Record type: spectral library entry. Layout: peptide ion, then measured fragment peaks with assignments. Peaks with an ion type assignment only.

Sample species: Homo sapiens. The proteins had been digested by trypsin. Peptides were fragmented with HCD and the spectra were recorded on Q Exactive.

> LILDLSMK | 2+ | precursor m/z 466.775
Ion at 130.084, int. 10 = y1-NH3+
Ion at 147.111, int. 13 = y1+
Ion at 173.127, int. 3 = int. LS-CO
Ion at 199.179, int. 100 = a2+
Ion at 201.122, int. 10 = int. LS
Ion at 227.173, int. 17 = b2+
Ion at 229.117, int. 4 = int. LD
Ion at 260.141, int. 4 = y2-H2O+
Ion at 278.150, int. 22 = y2+
Ion at 342.199, int. 5 = int. ILD
Ion at 347.173, int. 4 = y3-H2O+
Ion at 365.182, int. 33 = y3+
Ion at 429.232, int. 10 = int. LDLS
Ion at 447.187, int. 3 = int. DLSM
Ion at 460.260, int. 4 = y4-H2O+
Ion at 478.266, int. 42 = y4+
Ion at 593.292, int. 22 = y5+
Ion at 688.367, int. 3 = y6-H2O+
Ion at 706.375, int. 72 = y6+
Ion at 819.461, int. 10 = y7+
Posterior probability: 0.99

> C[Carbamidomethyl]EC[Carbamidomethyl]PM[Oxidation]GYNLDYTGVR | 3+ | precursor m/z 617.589
Ion at 136.076, int. 100 = immonium Y
Ion at 432.258, int. 23 = y4+
Ion at 450.112, int. 60 = b3+
Ion at 595.323, int. 88 = y5+
Ion at 694.201, int. 13 = b5+
Ion at 710.347, int. 71 = y6+
Ion at 751.221, int. 23 = b6+
Ion at 823.427, int. 23 = y7+
Ion at 937.475, int. 20 = y8+
Posterior probability: 0.99

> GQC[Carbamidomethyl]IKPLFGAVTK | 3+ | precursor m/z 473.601
Ion at 130.087, int. 14 = y1-NH3+
Ion at 133.043, int. 16 = immonium C(cam)
Ion at 147.113, int. 19 = y1+
Ion at 158.093, int. 5 = a2+
Ion at 169.061, int. 60 = b2-NH3+
Ion at 183.150, int. 11 = int. PL-CO
Ion at 186.088, int. 59 = b2+
Ion at 201.123, int. 5 = y4-NH3++
Ion at 205.096, int. 5 = int. FG
Ion at 211.144, int. 7 = int. PL
Ion at 230.150, int. 11 = y2-H2O+
Ion at 242.186, int. 8 = int. IK
Ion at 246.128, int. 70 = int. C[Carbamidomethyl]I-CO
Ion at 248.161, int. 45 = y2+
Ion at 274.122, int. 20 = int. C[Carbamidomethyl]I
Ion at 276.135, int. 9 = int. FGA
Ion at 311.682, int. 5 = y6++
Ion at 329.092, int. 9 = b3-NH3+
Ion at 329.181, int. 6 = int. GAVT
Ion at 339.240, int. 5 = int. IKP
Ion at 346.119, int. 18 = b3+
Ion at 347.233, int. 15 = y3+
Ion at 358.212, int. 4 = int. PLF
Ion at 416.750, int. 17 = y8++
Ion at 418.267, int. 9 = y4+
Ion at 475.288, int. 61 = y5+
Ion at 480.799, int. 22 = y9++
Ion at 585.341, int. 14 = int. PLFGAV
Ion at 608.354, int. 6 = y11-H2O++
Ion at 608.846, int. 7 = y11-NH3++
Ion at 617.355, int. 45 = y11++
Ion at 622.357, int. 51 = y6+
Ion at 672.870, int. 7 = y12-NH3++
Ion at 735.441, int. 15 = y7+
Ion at 780.408, int. 4 = b7-NH3+
Ion at 797.437, int. 7 = b7+
Ion at 814.489, int. 5 = y8-H2O+
Ion at 832.494, int. 100 = y8+
Ion at 960.589, int. 20 = y9+
Posterior probability: 0.99

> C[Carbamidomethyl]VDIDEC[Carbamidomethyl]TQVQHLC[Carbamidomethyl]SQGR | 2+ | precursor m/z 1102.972
Ion at 133.040, int. 9 = a1+
Ion at 175.118, int. 9 = y1+
Ion at 201.122, int. 6 = int. DI-CO
Ion at 229.117, int. 5 = int. DI
Ion at 232.107, int. 59 = a2+
Ion at 232.136, int. 20 = y2+
Ion at 245.075, int. 7 = int. DE
Ion at 260.104, int. 31 = b2+
Ion at 344.143, int. 5 = int. DID
Ion at 357.120, int. 8 = b3-H2O+
Ion at 360.196, int. 11 = y3+
Ion at 375.131, int. 90 = b3+
Ion at 390.141, int. 5 = int. C[Carbamidomethyl]TQ
Ion at 405.104, int. 10 = int. DEC[Carbamidomethyl]
Ion at 447.228, int. 34 = y4+
Ion at 460.219, int. 13 = a4+
Ion at 473.186, int. 8 = int. DIDE
Ion at 488.214, int. 12 = b4+
Ion at 585.229, int. 6 = b5-H2O+
Ion at 590.231, int. 8 = y5-NH3+
Ion at 603.241, int. 14 = b5+
Ion at 607.257, int. 79 = y5+
Ion at 720.341, int. 57 = y6+
Ion at 732.282, int. 10 = b6+
Ion at 737.334, int. 7 = y12++
Ion at 792.850, int. 9 = y13-H2O++
Ion at 793.349, int. 11 = y13-H2O++ M+1
Ion at 801.854, int. 14 = y13++
Ion at 840.373, int. 8 = y7-NH3+
Ion at 857.399, int. 100 = y7+
Ion at 915.909, int. 12 = y15++
Ion at 967.444, int. 9 = y8-H2O+
Ion at 968.434, int. 20 = y8-NH3+
Ion at 973.424, int. 9 = y16++
Ion at 985.456, int. 78 = y8+
Ion at 1084.524, int. 44 = y9+
Ion at 1094.463, int. 18 = precursor-NH3++
Ion at 1195.557, int. 9 = y10-NH3+
Ion at 1212.582, int. 27 = y10+
Ion at 1313.631, int. 31 = y11+
Ion at 1456.634, int. 5 = y12-NH3+
Ion at 1473.658, int. 30 = y12+
Ion at 1485.601, int. 8 = b12+
Ion at 1584.688, int. 5 = y13-H2O+
Ion at 1585.683, int. 7 = y13-NH3+
Ion at 1598.683, int. 6 = b13+
Ion at 1599.686, int. 8 = b13+ M+1
Ion at 1602.701, int. 26 = y13+
Ion at 1700.703, int. 7 = y14-NH3+
Ion at 1717.727, int. 41 = y14+
Ion at 1830.817, int. 6 = y15+
Ion at 1945.846, int. 11 = y16+
Posterior probability: 0.99